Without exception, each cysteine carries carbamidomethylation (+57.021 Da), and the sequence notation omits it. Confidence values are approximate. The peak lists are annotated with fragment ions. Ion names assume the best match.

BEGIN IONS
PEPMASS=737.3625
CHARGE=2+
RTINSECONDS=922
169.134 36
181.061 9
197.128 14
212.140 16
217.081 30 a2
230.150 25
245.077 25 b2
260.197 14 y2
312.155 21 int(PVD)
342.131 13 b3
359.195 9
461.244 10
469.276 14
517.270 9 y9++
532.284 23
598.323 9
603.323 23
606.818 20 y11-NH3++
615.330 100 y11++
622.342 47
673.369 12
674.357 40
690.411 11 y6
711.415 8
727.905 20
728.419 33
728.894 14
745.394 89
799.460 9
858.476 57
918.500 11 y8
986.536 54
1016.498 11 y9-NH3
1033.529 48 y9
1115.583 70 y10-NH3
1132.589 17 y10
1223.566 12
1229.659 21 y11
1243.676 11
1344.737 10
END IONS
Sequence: DEPVDNNTSNKLK (confidence 99%)
Formula: C60H100N18O25 | Mass error: -0.2 ppm | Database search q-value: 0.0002 | Observed mass: 1472.710 Da | Stretches of unproven order: D1-E2, T8-K11, L12-K13
Likely also present: KTKEQIAAAAAASGR [z=2] - b2 230.15, y5 461.24, y6 532.28, y7 603.32, y8 674.36, y9 745.39, y10 858.48, y11 986.54, y13 1243.68

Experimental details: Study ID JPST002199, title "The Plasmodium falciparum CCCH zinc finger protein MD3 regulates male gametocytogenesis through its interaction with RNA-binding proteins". Sample conditions: organism: Plasmodium falciparum. Protease for the digest: trypsin. Method used for fragmentation: HCD.